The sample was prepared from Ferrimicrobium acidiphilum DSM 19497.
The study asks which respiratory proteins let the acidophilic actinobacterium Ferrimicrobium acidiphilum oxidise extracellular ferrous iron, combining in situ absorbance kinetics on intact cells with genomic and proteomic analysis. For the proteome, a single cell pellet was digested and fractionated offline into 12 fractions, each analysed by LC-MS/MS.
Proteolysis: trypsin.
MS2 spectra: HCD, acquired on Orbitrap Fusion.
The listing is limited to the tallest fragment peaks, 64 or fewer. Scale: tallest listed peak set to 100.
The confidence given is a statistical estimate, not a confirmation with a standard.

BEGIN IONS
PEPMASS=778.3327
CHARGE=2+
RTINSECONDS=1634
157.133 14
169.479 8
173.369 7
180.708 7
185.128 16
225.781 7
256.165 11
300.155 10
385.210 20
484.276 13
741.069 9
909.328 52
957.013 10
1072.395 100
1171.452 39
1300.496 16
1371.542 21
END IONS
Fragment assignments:
| m/z | ion |
|---|---|
| 157.133 | a2+ |
| 185.128 | b2+ |
| 256.165 | b3+ |
| 300.155 | int AEV |
| 385.210 | b4+ |
| 484.276 | b5+ |
| 909.328 | y8+ |
| 1072.395 | y9+ |
| 1171.452 | y10+ |
| 1300.496 | y11+ |
| 1371.542 | y12+ |
Putative peptide: AIAEVYGC[+57.0215]DDAQ[+0.9840]DK
Assignment confidence: more likely than not
Neutral mass: 1554.651 Da